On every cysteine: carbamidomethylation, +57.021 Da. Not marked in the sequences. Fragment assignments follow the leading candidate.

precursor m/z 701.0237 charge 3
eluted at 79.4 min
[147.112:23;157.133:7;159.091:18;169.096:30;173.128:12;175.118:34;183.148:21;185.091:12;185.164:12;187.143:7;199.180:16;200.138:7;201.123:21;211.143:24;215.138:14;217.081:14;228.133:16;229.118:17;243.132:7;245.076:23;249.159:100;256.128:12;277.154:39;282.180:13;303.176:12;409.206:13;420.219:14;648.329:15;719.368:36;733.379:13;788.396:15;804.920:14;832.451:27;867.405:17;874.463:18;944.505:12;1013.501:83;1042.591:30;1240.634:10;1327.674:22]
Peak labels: y1 at 147.112 | a2 at 249.159 | int(SPA) at 256.128 | b2 at 277.154 | int(PAL) at 282.180 | y3 at 409.206 | y6 at 788.396 | y14^2+ at 804.920 | y8 at 1013.501 | y10 at 1240.634 | y11 at 1327.674
Match: YLESPALSNIPQHLEFDK 0.90
Modifications: none
Molecular formula: C96H145N23O30
Cleavages seen: 8 of 17
Protein: Ribosomal protein S4 (rps4, G9FIC9)
Residues: 152-169
Species: Phaeocystis antarctica
Precursor neutral mass: 2100.049 Da
Residues the ladder does not order: Y1-L2, E3-S4, P5-L7, N9-I10, P11-Q12, H13-E15, F16-D17

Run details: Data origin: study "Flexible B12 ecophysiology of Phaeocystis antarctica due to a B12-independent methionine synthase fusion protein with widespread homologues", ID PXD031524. The sample comes from Phaeocystis antarctica. The proteins underwent trypsin digestion. These spectra were measured on Q Exactive.